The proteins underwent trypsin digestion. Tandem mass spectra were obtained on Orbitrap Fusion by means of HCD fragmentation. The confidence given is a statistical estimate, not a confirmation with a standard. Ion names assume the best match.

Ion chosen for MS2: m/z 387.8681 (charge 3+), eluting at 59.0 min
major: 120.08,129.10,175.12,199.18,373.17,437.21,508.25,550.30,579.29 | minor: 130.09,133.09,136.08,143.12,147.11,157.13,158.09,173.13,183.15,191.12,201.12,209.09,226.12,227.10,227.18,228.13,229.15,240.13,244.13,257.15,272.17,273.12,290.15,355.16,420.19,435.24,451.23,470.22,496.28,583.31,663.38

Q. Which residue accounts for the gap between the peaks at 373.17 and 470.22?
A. Delta = 97.05; match: proline (P) (residue mass 97.05).

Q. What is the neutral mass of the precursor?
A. Taking the proton mass 1.00728 off the m/z and then multiplying by 3 gives 1160.582 Da.

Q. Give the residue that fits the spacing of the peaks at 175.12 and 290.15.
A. Gap 115.03: aspartate (D), residue mass 115.03.

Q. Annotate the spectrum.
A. 175.12 [y1] | 290.15 [y2] | 437.21 [y3] | 508.25 [y4] | 579.29 [y5] | 244.13 [b2] | 373.17 [b3] | 470.22 [b4] | 583.31 [b5] | 158.09 [y1-NH3] | 273.12 [y2-NH3] | 420.19 [y3-NH3] | 226.12 [b2-H2O] | 227.10 [b2-NH3] | 355.16 [b3-H2O] | 120.08 [imm. F]

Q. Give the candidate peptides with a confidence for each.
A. {"DKEPLAAFDR": "99%"}

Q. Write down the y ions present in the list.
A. y1, y2, y3, y4 and y5.

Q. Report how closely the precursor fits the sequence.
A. -0.1 ppm, based on a calculated m/z of 387.8681.

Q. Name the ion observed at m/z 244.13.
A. The signal at m/z 244.13 corresponds to b2, namely the first 2 residues (DK), charge 1+.